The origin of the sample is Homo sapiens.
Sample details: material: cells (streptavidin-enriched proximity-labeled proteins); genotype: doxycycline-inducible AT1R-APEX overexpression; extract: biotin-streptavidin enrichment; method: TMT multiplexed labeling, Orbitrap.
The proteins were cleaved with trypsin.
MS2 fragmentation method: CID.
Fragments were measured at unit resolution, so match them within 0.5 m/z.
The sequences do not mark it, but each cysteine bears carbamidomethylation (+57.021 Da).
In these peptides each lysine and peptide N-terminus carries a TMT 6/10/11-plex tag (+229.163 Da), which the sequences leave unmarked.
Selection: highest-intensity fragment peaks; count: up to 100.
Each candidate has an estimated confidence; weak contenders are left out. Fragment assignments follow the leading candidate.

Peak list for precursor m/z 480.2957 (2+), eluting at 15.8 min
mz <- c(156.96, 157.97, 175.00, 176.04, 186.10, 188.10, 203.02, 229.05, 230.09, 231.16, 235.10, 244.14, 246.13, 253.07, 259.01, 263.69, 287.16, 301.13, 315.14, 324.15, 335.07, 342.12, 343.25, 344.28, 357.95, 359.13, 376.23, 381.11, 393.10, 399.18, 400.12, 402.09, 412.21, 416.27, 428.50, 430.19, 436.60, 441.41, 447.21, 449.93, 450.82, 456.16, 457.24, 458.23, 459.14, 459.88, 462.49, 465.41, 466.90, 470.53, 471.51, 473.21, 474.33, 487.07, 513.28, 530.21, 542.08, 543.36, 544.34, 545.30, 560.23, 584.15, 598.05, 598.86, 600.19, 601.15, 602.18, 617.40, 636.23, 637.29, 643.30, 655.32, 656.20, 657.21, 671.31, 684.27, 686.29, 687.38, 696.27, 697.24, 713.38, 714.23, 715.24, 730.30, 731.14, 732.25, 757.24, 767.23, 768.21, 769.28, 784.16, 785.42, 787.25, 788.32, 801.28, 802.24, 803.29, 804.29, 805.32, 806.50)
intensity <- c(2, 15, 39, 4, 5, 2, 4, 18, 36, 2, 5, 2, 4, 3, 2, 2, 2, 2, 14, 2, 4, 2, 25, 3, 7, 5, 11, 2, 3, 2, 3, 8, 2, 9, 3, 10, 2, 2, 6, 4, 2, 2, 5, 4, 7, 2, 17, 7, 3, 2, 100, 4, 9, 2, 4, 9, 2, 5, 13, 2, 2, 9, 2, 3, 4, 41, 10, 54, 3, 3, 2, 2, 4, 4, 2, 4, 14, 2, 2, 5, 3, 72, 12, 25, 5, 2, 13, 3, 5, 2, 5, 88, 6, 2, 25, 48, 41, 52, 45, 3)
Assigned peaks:
157.97 → y_1-NH3
175.00 → y_1
229.05 → y_2-NH3
246.13 → y_2
315.14 → a_1
343.25 → b_1
399.18 → y_4-NH3
402.09 → a_2
416.27 → y_4
430.19 → b_2
471.51 → prec-H2O++
530.21 → y_5
544.34 → b_3
545.30 → b_3 iso1
584.15 → b_4-NH3
601.15 → b_4
602.18 → b_4 iso1
617.40 → y_6
714.23 → b_5
715.24 → b_5 iso1
785.42 → b_6
Best candidate: LSNGLAR, confident, 99%
Modified residues: only the fixed ones
Monoisotopic mass: 958.5763 Da
Share of listed intensity explained: 50%
Backbone bonds with an ion: 6 of 6
Precursor neutral mass: 958.577 Da
Order not fixed by the main ion series: none